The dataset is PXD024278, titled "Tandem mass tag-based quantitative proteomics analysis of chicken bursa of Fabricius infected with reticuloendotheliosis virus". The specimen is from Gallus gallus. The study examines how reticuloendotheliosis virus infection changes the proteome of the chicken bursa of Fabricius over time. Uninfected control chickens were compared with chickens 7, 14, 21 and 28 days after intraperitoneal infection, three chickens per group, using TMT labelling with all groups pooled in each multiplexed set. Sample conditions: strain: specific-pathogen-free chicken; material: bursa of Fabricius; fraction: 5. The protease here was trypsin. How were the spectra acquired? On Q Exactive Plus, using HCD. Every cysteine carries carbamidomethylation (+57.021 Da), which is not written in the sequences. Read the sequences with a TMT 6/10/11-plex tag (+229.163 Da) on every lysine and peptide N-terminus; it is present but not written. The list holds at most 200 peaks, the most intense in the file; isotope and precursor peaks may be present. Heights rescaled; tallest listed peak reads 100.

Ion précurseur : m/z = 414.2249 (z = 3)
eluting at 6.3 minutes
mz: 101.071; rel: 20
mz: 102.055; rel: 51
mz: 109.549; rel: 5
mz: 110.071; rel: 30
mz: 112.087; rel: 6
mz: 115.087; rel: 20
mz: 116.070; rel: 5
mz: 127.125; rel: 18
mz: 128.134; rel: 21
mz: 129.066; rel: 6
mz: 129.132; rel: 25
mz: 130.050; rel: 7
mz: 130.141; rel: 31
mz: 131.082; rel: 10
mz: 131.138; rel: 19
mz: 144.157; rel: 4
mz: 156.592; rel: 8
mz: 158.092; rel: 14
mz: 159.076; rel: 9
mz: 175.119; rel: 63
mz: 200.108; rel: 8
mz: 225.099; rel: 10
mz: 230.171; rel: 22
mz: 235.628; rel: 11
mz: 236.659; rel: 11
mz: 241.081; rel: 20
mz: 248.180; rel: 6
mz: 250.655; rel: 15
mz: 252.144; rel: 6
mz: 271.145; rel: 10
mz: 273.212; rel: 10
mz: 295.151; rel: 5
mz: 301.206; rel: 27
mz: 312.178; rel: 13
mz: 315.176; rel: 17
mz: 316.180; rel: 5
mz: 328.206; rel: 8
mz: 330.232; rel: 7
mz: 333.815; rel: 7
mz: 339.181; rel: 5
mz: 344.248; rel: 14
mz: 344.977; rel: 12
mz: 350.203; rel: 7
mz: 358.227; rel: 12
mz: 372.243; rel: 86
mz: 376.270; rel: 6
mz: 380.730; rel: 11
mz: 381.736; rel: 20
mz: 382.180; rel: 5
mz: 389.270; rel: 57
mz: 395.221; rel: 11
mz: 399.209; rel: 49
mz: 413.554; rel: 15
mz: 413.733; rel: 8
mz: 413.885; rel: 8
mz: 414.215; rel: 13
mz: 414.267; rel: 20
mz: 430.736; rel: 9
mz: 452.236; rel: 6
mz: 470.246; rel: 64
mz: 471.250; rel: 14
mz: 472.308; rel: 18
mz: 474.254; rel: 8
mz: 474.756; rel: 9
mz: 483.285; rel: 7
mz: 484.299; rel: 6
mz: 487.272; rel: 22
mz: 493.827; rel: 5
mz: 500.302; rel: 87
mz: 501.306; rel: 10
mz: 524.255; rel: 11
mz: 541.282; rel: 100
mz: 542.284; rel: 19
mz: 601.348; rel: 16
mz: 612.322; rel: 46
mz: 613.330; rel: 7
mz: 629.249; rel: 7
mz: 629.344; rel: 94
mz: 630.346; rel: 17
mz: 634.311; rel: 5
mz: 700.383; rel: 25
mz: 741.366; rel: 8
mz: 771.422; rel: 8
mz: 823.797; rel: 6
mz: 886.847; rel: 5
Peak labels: 101.071 -> imm(Q); 102.055 -> imm(E); 110.071 -> imm(H); 112.087 -> imm(R-NH3); 127.125 -> reporter; 128.134 -> reporter; 129.132 -> reporter; 130.141 -> reporter; 131.082 -> internal AS-CO; 131.138 -> reporter; 156.592 -> y2++; 158.092 -> y1-NH3; 159.076 -> internal AS; 175.119 -> y1; 200.108 -> y3++; 225.099 -> internal SH; 230.171 -> tag ion; 235.628 -> y4++; 271.145 -> y5++; 273.212 -> a1; 295.151 -> y2-NH3; 301.206 -> b1; 312.178 -> y2; 344.248 -> a2; 372.243 -> b2; 382.180 -> y3-NH3; 399.209 -> y3; 452.236 -> y4-H2O; 470.246 -> y4; 471.250 -> y4 M+1; 472.308 -> a3; 500.302 -> b3; 501.306 -> b3 M+1; 524.255 -> y5-NH3; 541.282 -> y5; 542.284 -> y5 M+1; 601.348 -> a4; 612.322 -> y6; 613.330 -> y6 M+1; 629.344 -> b4; 630.346 -> b4 M+1; 700.383 -> b5; 741.366 -> y7; 771.422 -> b6
First choice: AAQEAAASHR, high
PTMs: only the fixed ones | Precursor mass error: +0.5 ppm | From protein: R3H domain and coiled-coil containing 1 like (R3HCC1L, A0A8V0Z314) | Location: 77-86 | Taxon: Gallus gallus